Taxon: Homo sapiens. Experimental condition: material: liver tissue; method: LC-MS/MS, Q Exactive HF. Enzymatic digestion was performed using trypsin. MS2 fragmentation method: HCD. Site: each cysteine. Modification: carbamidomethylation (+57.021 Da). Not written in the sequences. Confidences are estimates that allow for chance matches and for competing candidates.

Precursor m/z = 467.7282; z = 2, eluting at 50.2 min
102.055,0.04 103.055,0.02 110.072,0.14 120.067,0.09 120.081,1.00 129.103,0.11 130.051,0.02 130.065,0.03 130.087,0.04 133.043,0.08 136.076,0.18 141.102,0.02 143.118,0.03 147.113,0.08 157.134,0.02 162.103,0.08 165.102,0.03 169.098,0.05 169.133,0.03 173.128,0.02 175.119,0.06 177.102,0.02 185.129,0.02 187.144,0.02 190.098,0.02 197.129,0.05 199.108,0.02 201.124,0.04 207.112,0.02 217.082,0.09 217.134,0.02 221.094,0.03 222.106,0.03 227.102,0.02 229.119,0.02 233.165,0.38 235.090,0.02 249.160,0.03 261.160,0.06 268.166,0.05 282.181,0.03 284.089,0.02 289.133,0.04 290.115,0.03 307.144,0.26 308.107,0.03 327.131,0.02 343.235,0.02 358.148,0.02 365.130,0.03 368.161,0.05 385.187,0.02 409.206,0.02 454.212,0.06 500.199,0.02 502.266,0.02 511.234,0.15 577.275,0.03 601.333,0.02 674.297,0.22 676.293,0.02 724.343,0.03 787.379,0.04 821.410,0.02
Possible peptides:
- FLYGFCK	near certain
PTMs: only the fixed ones; Theoretical neutral mass: 933.4419 Da; Matched intensity: 66%; Backbone bonds with an ion: 6 of 6; Source protein: Glycogen [starch] synthase, liver (GYS2, P54840); Position in protein: 570-576; Protein's organism: Homo sapiens; Residues the ladder does not order: none
Fragment assignments: imm. F at 120.081, y1-H2O at 129.103, y1-NH3 at 130.087, imm. C(cam) at 133.043, imm. Y at 136.076, y1 at 147.113, int(YG) at 221.094, a2 at 233.165, b2 at 261.160, y2-H2O at 289.133, y2-NH3 at 290.115, y2 at 307.144, int(FC) at 308.107, int(GFC) at 365.130, int(YGF) at 368.161, y3 at 454.212, y4 at 511.234, y5 at 674.297, y6 at 787.379